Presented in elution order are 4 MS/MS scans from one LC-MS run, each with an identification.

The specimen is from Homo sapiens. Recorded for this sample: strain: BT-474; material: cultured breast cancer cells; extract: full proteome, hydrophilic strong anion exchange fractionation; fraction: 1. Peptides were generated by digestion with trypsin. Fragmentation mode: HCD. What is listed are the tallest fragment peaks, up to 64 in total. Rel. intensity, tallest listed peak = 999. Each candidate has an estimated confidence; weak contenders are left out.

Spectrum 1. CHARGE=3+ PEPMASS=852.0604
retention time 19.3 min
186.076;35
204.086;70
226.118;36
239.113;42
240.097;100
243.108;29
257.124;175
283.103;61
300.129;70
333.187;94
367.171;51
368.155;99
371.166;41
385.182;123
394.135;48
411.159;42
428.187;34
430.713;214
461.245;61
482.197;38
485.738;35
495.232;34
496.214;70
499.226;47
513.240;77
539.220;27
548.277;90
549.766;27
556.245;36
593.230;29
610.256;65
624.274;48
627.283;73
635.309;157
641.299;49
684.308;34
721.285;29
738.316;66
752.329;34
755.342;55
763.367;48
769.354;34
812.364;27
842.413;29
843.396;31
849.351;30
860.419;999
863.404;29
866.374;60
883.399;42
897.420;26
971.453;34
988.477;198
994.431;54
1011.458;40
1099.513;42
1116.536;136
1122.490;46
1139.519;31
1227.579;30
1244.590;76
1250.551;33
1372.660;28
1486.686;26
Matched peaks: 226.118 [QP internal]; 243.108 [QN internal]; 257.124 [QQ internal]; 283.103 [b2-NH3]; 300.129 [b2]; 333.187 [y3]; 371.166 [QQN internal]; 385.182 [QQQ internal]; 411.159 [b3-NH3]; 428.187 [b3]; 430.713 [y8²⁺]; 461.245 [y4]; 485.738 [y9-H2O²⁺]; 499.226 [QQQN internal]; 513.240 [QQQQ internal]; 539.220 [b4-NH3]; 548.277 [y5]; 549.766 [y10-H2O²⁺]; 556.245 [b4]; 635.309 [y6]; 684.308 [b5]; 763.367 [y7]; 812.364 [b6]; 842.413 [y8-H2O]; 843.396 [y8-NH3]; 860.419 [y8]; 863.404 [y15-NH3²⁺]; 971.453 [y9-NH3]; 988.477 [y9]; 1099.513 [y10-NH3]; 1116.536 [y10]; 1244.590 [y11]; 1372.660 [y12]; 1486.686 [y13]
Peptide candidates:
1) [Carbamyl]-QQQQQQQQNQQQQPQSSQGTR, confident, 99%
Modifications: carbamylation on the N-terminus | Formula: C98H160N40O41

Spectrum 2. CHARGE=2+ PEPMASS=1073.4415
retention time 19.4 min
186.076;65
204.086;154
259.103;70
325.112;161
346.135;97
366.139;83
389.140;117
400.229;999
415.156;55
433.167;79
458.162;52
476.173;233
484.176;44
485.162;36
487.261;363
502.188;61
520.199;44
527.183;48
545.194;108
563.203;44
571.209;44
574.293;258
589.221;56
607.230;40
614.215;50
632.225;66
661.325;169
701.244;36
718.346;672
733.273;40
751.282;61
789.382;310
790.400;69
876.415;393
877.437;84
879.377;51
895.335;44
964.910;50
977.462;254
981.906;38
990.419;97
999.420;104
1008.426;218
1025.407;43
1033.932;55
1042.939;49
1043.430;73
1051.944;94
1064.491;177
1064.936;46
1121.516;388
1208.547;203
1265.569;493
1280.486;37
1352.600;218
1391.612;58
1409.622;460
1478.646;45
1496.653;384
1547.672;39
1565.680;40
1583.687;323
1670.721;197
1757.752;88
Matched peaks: 259.103 [SGN internal]; 346.135 [SGNS internal]; 389.140 [b4]; 400.229 [y4]; 458.162 [b5-H2O]; 476.173 [b5]; 487.261 [y5]; 545.194 [b6-H2O]; 563.203 [b6]; 574.293 [y6]; 632.225 [b7-H2O]; 661.325 [y7]; 718.346 [y8]; 789.382 [y9]; 876.415 [y10]; 879.377 [y21²⁺]; 964.910 [y23²⁺]; 977.462 [y11]; 999.420 [y24-H2O²⁺]; 1008.426 [y24²⁺]; 1064.491 [y12]; 1064.936 [prec-NH3²⁺]; 1121.516 [y13]; 1208.547 [y14]; 1265.569 [y15]; 1352.600 [y16]; 1391.612 [y17-H2O]; 1409.622 [y17]; 1478.646 [y18-H2O]; 1496.653 [y18]; 1565.680 [y19-H2O]; 1583.687 [y19]; 1670.721 [y20]; 1757.752 [y21]
Peptide candidates:
1) [Carbamyl]-SSGNSSSSGSGSGSTSAGSSSPGAR, confident, 99%
Modifications: carbamylation on the N-terminus | Formula: C77H128N30O42

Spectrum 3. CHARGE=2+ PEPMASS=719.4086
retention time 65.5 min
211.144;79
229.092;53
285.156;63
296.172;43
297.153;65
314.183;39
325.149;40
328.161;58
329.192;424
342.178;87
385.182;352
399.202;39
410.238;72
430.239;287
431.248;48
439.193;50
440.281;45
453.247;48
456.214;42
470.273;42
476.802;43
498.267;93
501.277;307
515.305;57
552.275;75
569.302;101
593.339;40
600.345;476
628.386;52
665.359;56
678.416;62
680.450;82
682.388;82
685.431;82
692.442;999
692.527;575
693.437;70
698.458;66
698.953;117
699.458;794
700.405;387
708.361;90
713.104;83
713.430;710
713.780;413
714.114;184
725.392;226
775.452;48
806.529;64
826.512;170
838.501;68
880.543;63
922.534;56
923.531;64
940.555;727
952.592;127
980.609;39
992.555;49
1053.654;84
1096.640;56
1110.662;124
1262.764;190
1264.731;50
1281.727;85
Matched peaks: 229.092 [GNG internal]; 285.156 [NGI internal]; 328.161 [b3]; 329.192 [y3]; 342.178 [GNGI internal]; 385.182 [b4]; 430.239 [y4]; 470.273 [a5]; 498.267 [b5]; 501.277 [y5]; 600.345 [y6]; 708.361 [b7-NH3]; 713.430 [y7]; 725.392 [b7]; 826.512 [y8]; 923.531 [y9-NH3]; 940.555 [y9]; 1110.662 [y11]; 1281.727 [y13]
Peptide candidates:
1) [Carbamyl]-LGNGINIIVATPGR, confident, 99%
Modifications: carbamylation on the N-terminus | Formula: C62H108N20O19

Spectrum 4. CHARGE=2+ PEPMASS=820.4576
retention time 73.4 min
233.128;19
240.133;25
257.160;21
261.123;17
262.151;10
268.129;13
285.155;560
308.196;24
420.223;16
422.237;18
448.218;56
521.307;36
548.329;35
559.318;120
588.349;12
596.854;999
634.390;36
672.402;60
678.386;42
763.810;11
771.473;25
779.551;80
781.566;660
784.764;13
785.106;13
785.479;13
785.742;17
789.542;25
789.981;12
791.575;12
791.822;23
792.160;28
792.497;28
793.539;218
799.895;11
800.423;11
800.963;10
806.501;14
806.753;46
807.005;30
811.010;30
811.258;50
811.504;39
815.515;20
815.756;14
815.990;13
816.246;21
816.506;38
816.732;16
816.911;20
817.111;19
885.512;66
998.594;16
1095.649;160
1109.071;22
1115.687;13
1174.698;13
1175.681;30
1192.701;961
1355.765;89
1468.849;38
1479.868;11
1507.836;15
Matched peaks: 233.128 [YP-CO internal]; 257.160 [a2]; 261.123 [YP internal]; 262.151 [y2]; 268.129 [b2-NH3]; 285.155 [b2]; 308.196 [PPI internal]; 420.223 [a3]; 422.237 [PPIN internal]; 448.218 [b3]; 521.307 [PPINV internal]; 548.329 [y10²⁺]; 559.318 [y5]; 596.854 [y11²⁺]; 634.390 [PPINVL internal]; 672.402 [y6]; 678.386 [y12²⁺]; 771.473 [y7]; 885.512 [y8]; 998.594 [y9]; 1095.649 [y10]; 1174.698 [y11-H2O]; 1175.681 [y11-NH3]; 1192.701 [y11]; 1355.765 [y12]; 1468.849 [y13]
Peptide candidates:
1) [Carbamyl]-QIYPPINVLPSLSR, confident, 99%
Modifications: carbamylation on the N-terminus | Formula: C75H122N20O21